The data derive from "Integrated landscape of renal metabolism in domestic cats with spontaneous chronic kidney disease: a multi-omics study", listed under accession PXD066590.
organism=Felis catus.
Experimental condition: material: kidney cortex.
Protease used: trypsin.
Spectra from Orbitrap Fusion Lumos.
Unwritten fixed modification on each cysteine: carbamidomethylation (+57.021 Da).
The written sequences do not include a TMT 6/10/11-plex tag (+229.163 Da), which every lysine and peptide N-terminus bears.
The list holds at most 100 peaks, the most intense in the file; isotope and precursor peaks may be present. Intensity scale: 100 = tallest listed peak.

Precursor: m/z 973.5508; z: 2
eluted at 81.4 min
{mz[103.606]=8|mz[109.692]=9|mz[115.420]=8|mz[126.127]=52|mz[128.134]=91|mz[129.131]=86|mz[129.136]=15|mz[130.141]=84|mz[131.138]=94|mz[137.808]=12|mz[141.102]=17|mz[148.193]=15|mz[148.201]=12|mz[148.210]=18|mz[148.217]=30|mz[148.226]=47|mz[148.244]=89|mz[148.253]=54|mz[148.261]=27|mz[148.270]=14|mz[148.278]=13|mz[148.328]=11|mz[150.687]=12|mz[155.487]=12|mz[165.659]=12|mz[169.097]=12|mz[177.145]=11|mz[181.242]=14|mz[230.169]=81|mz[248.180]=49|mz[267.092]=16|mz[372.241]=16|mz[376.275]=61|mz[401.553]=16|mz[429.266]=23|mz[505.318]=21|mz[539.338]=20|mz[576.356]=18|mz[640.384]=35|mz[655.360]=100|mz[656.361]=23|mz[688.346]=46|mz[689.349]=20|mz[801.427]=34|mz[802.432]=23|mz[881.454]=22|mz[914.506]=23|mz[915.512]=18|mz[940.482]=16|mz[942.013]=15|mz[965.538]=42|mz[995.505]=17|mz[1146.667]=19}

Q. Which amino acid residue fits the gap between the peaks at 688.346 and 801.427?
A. It works out to 113.081, which fits leucine or isoleucine (L/I) (residue mass 113.084).

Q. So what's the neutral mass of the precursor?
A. The m/z less the proton mass (1.00728), all multiplied by 2, is 1945.087 Da.

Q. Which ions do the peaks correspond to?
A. tag reporter = 131.138 | tag reporter = 128.134 | tag reporter = 129.131 | tag reporter = 130.141 | whole tag = 230.169 | y1 = 376.275 | tag reporter = 126.127 | b4 = 688.346 | b5 = 801.427 | b5 M+1 = 802.432 | b6 = 914.506 | y2 = 505.318 | b4 M+1 = 689.349 | y3 = 576.356 | b6 M+1 = 915.512 | tag reporter = 129.136

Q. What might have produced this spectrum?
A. SNQELLQSQLAEK
Confidence: 99%

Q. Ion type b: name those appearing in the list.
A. b4, b5 and b6.

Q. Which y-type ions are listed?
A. y1, y2 and y3.

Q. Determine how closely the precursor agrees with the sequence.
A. With a calculated m/z of 973.5516, the error comes to -0.8 ppm.